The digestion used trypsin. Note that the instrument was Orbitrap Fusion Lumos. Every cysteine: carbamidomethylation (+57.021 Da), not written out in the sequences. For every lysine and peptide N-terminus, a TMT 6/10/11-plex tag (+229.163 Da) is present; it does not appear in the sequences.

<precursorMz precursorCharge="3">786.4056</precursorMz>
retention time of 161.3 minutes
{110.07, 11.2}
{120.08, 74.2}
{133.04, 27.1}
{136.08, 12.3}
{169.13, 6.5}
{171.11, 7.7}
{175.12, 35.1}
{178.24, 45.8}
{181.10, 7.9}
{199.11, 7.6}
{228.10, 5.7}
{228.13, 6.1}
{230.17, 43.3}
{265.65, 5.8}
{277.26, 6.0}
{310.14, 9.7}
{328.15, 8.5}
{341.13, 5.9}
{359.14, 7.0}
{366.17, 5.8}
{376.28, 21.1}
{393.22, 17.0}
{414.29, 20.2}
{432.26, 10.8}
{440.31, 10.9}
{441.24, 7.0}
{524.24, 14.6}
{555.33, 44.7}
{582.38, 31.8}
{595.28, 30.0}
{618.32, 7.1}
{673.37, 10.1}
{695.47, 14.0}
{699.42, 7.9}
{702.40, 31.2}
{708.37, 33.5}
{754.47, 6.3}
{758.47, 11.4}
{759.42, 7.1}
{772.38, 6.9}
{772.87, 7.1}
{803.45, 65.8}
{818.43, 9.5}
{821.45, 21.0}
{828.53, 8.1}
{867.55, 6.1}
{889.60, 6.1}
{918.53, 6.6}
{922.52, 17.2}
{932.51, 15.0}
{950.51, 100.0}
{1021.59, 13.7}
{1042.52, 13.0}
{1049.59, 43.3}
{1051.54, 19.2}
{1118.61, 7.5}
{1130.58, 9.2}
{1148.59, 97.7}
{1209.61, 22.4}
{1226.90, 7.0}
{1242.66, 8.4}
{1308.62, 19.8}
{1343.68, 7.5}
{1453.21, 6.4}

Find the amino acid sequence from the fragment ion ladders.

A neutral mass of 2356.195 Da follows from the precursor at m/z 786.4056 with charge 3+.

The y ladder begins at 19.018 (water plus a proton) and is read from the C-terminus:
y1 175.12: +156.10 = R
y? 524.24: +349.12 = a stretch that the mass alone does not identify
y? 595.28: +71.04 = A
y? 708.37: +113.09 = L/I
y? 821.45: +113.08 = L/I
y? 1051.54: +230.09 = a gap that may be E + T, or M + V (this step gives no order)
y? 1148.59: +97.05 = P
y? 1308.62: +160.03 = C(+57.02)
Last y -> MH+ (whole peptide): 1048.58 = a stretch that the mass alone does not identify

We read the b series from the N-terminus, starting from a proton (1.007):
b2 440.31: +439.30 = a gap that may be L/I + P, after taking off the terminal +229.16 (this step gives no order)
b3 555.33: +115.02 = D
b4 702.40: +147.07 = F
b5 803.45: +101.05 = T
b6 950.51: +147.06 = F
b7 1049.59: +99.08 = V
b8 1209.61: +160.02 = C(+57.02)

Sequence with mass gaps: [gap 439.30]DFTFVCP[gap 230.09]LLA[gap 349.12]R. L stands for leucine or isoleucine, which have the same mass.

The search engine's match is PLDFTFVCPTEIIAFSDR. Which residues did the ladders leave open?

- [TMT6plex]-PL: calculated 439.300, observed 439.30
- TE: calculated 230.090, observed 230.09
- FSD: calculated 349.127, observed 349.12
Its calculated mass is 2356.198 Da, and the precursor gives 2356.195.

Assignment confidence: 99%
Fragment annotation: 175.12 (y1) | 524.24 (y4) | 595.28 (y5) | 708.37 (y6) | 821.45 (y7) | 1051.54 (y9) | 1148.59 (y10) | 1308.62 (y11) | 440.31 (b2) | 555.33 (b3) | 702.40 (b4) | 803.45 (b5) | 950.51 (b6) | 1049.59 (b7) | 1209.61 (b8) | 1130.58 (y10-H2O) | 932.51 (b6-H2O) | 922.52 (a6) | 1021.59 (a7) | 171.11 (int(PT-CO)) | 181.10 (int(PT-H2O)) | 199.11 (int(PT)) | 310.14 (int(PTE-H2O)) | 328.15 (int(PTE)) | 341.13 (int(CPT-H2O)) | 359.14 (int(CPT)) | 441.24 (int(PTEI)) | 120.08 (F immonium) | 133.04 (C(cam) immonium) | 230.17 (tag ion)